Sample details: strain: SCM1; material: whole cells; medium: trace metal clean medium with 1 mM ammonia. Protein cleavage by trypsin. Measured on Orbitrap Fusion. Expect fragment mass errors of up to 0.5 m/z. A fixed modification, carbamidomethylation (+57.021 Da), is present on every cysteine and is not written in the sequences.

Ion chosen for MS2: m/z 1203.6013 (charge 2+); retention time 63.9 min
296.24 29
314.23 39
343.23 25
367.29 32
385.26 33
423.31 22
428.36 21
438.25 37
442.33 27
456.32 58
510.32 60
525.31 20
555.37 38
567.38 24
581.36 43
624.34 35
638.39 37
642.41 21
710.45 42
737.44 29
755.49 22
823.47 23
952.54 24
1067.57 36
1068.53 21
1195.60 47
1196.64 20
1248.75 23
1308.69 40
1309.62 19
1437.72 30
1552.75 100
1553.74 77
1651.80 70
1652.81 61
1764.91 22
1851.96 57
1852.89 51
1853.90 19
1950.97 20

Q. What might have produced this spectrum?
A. EIAAAVSLVDELQDELEASFEK (0.99)

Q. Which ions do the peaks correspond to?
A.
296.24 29 b3-H2O
314.23 39 b3
343.23 25 unknown
367.29 32 b4-H2O
385.26 33 b4
423.31 22 y3
428.36 21 a5
438.25 37 b5-H2O
442.33 27 unknown
456.32 58 b5
510.32 60 y4
525.31 20 unknown
555.37 38 b6
567.38 24 unknown
581.36 43 y5
624.34 35 b7-H2O
638.39 37 unknown
642.41 21 b7
710.45 42 y6
737.44 29 b8-H2O
755.49 22 b8
823.47 23 y7
952.54 24 y8
1067.57 36 y9
1068.53 21 y9 iso1
1195.60 47 y10
1196.64 20 y10 iso1
1248.75 23 unknown
1308.69 40 y11
1309.62 19 y11 iso1
1437.72 30 y12
1552.75 100 y13
1553.74 77 y13 iso1
1651.80 70 y14
1652.81 61 y14 iso1
1764.91 22 y15
1851.96 57 y16
1852.89 51 y16 iso1
1853.90 19 unknown
1950.97 20 y17

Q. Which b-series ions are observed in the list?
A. b3, b4, b5, b6, b7 and b8.

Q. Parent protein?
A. DNA-directed RNA polymerase subunit beta (Nmar_0347, A9A459), residues 237 to 258.

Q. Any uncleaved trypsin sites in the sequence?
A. The peptide contains none.

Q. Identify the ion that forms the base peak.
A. The annotation at m/z 1552.75 is y13, which stands for the last 13 residues (DELQDELEASFEK), charge 1+.